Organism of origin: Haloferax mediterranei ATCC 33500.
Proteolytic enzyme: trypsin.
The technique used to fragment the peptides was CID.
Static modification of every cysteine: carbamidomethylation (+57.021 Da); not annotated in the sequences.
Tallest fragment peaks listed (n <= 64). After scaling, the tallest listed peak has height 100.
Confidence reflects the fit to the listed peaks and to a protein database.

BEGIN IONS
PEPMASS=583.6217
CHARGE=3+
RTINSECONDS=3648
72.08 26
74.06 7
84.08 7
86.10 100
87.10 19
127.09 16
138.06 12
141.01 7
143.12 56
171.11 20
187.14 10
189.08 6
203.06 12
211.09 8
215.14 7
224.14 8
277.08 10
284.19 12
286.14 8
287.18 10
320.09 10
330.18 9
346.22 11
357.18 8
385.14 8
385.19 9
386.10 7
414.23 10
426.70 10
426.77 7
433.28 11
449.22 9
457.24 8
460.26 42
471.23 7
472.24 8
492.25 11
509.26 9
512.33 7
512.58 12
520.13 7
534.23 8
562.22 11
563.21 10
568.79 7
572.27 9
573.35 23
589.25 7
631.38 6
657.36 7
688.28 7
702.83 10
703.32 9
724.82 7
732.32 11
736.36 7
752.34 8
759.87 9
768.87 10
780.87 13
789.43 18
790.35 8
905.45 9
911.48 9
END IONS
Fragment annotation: 346.22 (y2), 460.26 (y3), 573.35 (y4), 287.18 (y4(2+)), 789.43 (y6), 509.26 (y8(2+)), 171.11 (b2), 284.19 (b3), 732.32 (b7), 657.36 (y5-NH3), 724.82 (y12-NH3(2+)), 780.87 (y13-H2O(2+)), 143.12 (a2), 187.14 (internal TL-CO), 215.14 (internal TL), 286.14 (internal LGD), 320.09 (internal GDM[+15.9949]), 72.08 (V immonium), 86.10 (L/I immonium)
Call: AVLGDM[+15.9949]ELDDTLNK[+43.0058]R - fairly confident
Mods: oxidation on M6 and carbamylation on K14 | Theoretical neutral mass: 1747.8411 Da | Matched intensity: 50% | Organism: Haloferax mediterranei | Observed mass: 1747.843 Da